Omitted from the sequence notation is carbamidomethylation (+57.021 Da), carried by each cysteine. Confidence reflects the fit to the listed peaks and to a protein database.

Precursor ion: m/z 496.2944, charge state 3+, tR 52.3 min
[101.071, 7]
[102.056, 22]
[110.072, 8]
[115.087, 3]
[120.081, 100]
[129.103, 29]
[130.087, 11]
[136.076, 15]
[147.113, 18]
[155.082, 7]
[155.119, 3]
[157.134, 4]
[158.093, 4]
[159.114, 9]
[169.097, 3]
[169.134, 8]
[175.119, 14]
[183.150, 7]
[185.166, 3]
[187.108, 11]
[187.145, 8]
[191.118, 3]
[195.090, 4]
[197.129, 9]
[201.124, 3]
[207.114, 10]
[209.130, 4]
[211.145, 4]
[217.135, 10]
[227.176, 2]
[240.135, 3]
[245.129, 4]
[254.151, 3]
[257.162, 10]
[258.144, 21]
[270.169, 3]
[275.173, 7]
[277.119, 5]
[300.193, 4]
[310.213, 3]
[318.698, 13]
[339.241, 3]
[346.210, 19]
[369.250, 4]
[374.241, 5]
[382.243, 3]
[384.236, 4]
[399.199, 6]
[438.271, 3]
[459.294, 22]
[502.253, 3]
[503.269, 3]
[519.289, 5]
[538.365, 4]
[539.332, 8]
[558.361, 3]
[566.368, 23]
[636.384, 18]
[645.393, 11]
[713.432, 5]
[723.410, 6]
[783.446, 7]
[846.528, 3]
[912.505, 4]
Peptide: KGPVLAFESVIAQK
Confidence: almost certain
PTMs: none | Theoretical neutral mass: 1485.8555 Da | Mass error: +3.9 ppm | Intensity explained: 63% | Cleavages seen: 9 of 13 | From protein: Sodium-dependent transporter (HMPREF9195_01790, A0AA87NKQ9) | Position in protein: 71-84 | Measured neutral mass: 1485.861 Da | Order taken from the database: K1-V4, L5-A6
Interpreted peaks: 101.07 is Imm-Q, 102.06 is Imm-E, 120.08 is Imm-F, 129.10 is y1-H2O, 130.09 is y1-NH3, 147.11 is y1, 155.08 is int(GP), 159.11 is int(SV-CO), 169.10 is b2-NH3, 169.13 is int(PV-CO), 187.11 is int(SV), 197.13 is int(PV), 254.15 is int(GPV), 257.16 is y2-H2O, 258.14 is y2-NH3, 275.17 is y2, 277.12 is int(FE), 300.19 is int(SVI), 310.21 is int(PVL), 346.21 is y3, 382.24 is b4, 459.29 is y4, 558.36 is y5, 566.37 is b6, 645.39 is y6, 713.43 is b7

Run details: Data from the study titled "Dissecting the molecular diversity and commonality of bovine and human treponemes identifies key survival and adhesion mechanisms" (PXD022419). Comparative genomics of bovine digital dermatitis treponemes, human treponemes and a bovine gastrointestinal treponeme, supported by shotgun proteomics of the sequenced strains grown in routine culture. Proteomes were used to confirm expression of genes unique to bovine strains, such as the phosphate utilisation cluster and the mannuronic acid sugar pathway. Experimental condition: material: cell pellet. Digested with trypsin. The instrument in this experiment was Q Exactive.